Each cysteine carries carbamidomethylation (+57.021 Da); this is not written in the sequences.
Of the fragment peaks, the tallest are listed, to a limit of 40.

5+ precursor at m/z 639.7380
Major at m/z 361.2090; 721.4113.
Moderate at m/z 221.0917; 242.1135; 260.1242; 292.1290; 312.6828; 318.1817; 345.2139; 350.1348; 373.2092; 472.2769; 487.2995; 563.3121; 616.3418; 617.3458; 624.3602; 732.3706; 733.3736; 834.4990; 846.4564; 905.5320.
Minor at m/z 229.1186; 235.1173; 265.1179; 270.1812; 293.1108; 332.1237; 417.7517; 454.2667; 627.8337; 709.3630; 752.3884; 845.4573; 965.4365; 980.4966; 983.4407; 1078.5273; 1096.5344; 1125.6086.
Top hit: TTGIVLDTGDGVTHTVPIYEGYALPHAIQR
Chance of being right: 90%
Modifications: none
Theoretical neutral mass: 3193.6408 Da
Precursor error: +4.0 ppm
Cleavages seen: 11 of 29
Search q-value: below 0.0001
Protein: Actin (act-5, O45815)
Protein's organism: Caenorhabditis elegans
Precursor neutral mass: 3193.654 Da
Stretches of unproven order: T1-G3, L6-I18, G21-Y22, A27-R30
Peak assignments: 721.41 [y6], 361.21 [y6(2+)], 292.13 [internal GYA], 242.11 [b3-18], 905.53 [y8], 487.30 [y4], 563.31 [y10(2+)], 345.21 [a4], 312.68 [y5(2+)], 834.50 [y7], 373.21 [b4], 260.12 [b3], 350.13 [internal YEG], 624.36 [y5], 221.09 [internal GY], 472.28 [b5], 709.36 [y12(2+)], 265.12 [internal YE-28], 293.11 [internal YE], 1125.61 [y10], 454.27 [b5-18], 627.83 [y11(2+)], 229.12 [internal LD], 332.12 [internal YEG-18], 235.12 [internal PH], 270.18 [internal GIV], 417.75 [y7(2+)]

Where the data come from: The study covers Caenorhabditis elegans and Homo sapiens. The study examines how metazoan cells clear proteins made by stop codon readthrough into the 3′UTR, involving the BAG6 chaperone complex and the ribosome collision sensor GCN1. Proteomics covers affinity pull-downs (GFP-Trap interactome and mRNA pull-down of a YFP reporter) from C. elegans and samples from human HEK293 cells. enzyme=trypsin. Instrument and fragmentation method: Q Exactive HF, HCD.